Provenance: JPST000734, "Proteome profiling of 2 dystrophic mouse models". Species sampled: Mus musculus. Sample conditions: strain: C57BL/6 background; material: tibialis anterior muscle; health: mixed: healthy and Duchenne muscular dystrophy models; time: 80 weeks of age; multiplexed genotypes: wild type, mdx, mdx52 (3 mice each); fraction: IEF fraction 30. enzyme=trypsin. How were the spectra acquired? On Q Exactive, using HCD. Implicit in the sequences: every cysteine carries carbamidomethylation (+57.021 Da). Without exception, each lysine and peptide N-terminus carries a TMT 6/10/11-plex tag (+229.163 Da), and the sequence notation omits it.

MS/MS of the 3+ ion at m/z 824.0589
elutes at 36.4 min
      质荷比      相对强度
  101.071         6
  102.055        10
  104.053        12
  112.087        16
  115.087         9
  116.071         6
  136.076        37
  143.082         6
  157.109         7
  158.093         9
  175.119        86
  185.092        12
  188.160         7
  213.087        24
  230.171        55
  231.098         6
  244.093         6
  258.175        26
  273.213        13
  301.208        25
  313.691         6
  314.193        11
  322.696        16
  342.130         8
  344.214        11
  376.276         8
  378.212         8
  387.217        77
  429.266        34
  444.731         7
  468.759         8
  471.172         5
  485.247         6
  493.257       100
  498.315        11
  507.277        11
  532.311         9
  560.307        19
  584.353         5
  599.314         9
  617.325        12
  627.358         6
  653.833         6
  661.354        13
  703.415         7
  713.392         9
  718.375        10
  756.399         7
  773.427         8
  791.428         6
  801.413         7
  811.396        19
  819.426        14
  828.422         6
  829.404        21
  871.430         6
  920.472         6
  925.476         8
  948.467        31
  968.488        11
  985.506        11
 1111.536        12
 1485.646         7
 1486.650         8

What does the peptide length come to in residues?
It contains 19 residues.

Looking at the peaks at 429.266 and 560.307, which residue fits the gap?
The interval measures 131.041 and matches methionine (M), residue mass 131.040.

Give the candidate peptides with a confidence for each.
AQMTGTEYMQDPDEEALRR
Estimated confidence: 99%

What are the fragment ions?
175.119 → y1
258.175 → y4²⁺
322.696 → y5²⁺
773.427 → y6
387.217 → y6²⁺
444.731 → y7²⁺
985.506 → y8
493.257 → y8²⁺
301.208 → b1
429.266 → b2
560.307 → b3
661.354 → b4
718.375 → b5
819.426 → b6
948.467 → b7
1111.536 → b8
1485.646 → b11
157.109 → y1-H2O
158.093 → y1-NH3
314.193 → y2-NH3
498.315 → y4-NH3
627.358 → y5-NH3
313.691 → y5-H2O²⁺
756.399 → y6-NH3
378.212 → y6-H2O²⁺
871.430 → y7-NH3
968.488 → y8-NH3
801.413 → b6-H2O
273.213 → a1
532.311 → a3
791.428 → a6
920.472 → a7
185.092 → DP-CO internal
213.087 → DP internal
231.098 → TE internal
244.093 → QD internal
342.130 → PDE internal
471.172 → PDEE internal
101.071 → imm Q
102.055 → imm E
104.053 → imm M
112.087 → imm R-NH3
136.076 → imm Y
230.171 → intact tag
1486.650 → b11 isotope

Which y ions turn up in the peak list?
y1, y4, y5, y6, y7 and y8.